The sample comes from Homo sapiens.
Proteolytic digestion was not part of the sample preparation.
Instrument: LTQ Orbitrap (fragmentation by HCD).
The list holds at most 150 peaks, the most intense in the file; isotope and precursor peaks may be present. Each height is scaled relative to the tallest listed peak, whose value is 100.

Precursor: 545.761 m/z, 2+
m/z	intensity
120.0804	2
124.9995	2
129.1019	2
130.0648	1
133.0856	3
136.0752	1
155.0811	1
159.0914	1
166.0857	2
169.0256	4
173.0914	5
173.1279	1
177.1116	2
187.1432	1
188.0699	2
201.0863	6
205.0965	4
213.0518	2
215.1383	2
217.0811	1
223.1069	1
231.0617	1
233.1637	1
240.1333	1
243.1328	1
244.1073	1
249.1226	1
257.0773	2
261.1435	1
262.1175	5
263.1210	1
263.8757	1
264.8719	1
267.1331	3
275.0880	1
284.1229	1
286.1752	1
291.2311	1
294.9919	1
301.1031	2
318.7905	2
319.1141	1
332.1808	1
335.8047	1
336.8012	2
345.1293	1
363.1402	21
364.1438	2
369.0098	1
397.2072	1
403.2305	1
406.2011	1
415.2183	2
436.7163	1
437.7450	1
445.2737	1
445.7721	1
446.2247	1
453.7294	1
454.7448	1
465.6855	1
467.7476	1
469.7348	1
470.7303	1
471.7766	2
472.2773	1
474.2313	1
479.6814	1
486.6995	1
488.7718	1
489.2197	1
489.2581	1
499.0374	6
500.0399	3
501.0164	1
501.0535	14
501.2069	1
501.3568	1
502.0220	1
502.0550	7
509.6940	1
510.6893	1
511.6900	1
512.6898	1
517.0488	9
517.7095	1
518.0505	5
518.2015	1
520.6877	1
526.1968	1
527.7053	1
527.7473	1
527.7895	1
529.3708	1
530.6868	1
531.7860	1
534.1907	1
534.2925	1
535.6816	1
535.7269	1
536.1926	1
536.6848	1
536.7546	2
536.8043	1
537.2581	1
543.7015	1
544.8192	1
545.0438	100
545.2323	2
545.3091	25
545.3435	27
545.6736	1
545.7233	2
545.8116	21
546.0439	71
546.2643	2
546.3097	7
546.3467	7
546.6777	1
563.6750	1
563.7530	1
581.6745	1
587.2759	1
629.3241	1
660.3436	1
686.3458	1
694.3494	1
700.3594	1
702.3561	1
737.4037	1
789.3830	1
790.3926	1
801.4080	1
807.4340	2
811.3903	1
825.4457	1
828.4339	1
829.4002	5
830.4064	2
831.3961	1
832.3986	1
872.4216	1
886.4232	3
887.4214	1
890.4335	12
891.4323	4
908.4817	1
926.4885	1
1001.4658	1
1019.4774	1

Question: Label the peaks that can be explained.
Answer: 205.0965 is y1+ +W, 262.1175 is y2+ +G, 660.3436 is y5+ +RLE, 789.3830 is y6+ +E, 890.4335 is y7+ +T, 1019.4774 is y8+ +E, 201.0863 is b2+ +AE, 587.2759 is b5+ +TER, 700.3594 is b6+ +L, 829.4002 is b7+ +E, 886.4232 is b8+ +G, 244.1073 is y2-H2O+, 872.4216 is y7-H2O+, 436.7163 is y7-H2O++, 1001.4658 is y8-H2O+, 284.1229 is b3-H2O+, 811.3903 is b7-H2O+, 406.2011 is b7-H2O++, 173.0914 is a2+, 801.4080 is a7+, 536.7546 is prec-H2O++, 159.0914 is W immonium, 263.1210 is y2+ isotope, 537.2581 is prec-H2O++ isotope, 790.3926 is y6+ isotope, 830.4064 is b7+ isotope, 887.4214 is b8+ isotope, 891.4323 is y7+ isotope

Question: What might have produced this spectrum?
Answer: {"AETERLEGW": 0.99}

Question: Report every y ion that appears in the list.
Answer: y1, y2, y5, y6, y7 and y8.